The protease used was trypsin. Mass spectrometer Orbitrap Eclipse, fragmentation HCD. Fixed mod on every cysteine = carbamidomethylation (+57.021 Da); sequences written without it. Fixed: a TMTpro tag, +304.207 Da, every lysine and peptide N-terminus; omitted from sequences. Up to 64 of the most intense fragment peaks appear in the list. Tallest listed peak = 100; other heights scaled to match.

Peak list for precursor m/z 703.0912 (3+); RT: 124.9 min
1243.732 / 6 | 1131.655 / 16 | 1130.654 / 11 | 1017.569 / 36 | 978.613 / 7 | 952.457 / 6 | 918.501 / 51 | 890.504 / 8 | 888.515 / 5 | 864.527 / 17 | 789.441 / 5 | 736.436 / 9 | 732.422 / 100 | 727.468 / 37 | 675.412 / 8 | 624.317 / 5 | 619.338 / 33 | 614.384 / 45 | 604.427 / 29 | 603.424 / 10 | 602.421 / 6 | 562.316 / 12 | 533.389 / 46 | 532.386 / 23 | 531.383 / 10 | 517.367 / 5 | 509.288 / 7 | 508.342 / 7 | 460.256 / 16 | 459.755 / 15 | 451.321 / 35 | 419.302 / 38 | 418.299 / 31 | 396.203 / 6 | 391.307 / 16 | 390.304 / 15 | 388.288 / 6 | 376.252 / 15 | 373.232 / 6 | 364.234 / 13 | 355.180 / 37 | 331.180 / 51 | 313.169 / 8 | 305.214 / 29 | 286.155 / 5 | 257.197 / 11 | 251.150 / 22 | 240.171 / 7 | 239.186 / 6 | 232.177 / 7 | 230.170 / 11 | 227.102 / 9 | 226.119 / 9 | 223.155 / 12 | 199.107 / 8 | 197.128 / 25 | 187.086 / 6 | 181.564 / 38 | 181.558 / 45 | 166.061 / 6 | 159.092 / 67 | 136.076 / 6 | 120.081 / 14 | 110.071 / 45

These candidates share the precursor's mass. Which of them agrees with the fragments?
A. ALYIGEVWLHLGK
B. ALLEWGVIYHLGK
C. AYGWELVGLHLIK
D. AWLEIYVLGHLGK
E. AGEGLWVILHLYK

Answer: E

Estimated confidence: 0.99
Peak annotations: 110.071 = Imm-H, 136.076 = Imm-Y, 159.092 = Imm-W, 223.155 = int(LH-CO), 251.150 = int(LH), 286.155 = int(WV), 305.214 = tag ion, 364.234 = y3(2+), 376.252 = b1, 451.321 = y1, 562.316 = b3, 614.384 = y2, 619.338 = b4, 727.468 = y3, 732.422 = b5, 864.527 = y4, 890.504 = a6, 918.501 = b6, 1017.569 = b7, 1130.654 = b8, 1131.655 = b8 13C, 1243.732 = b9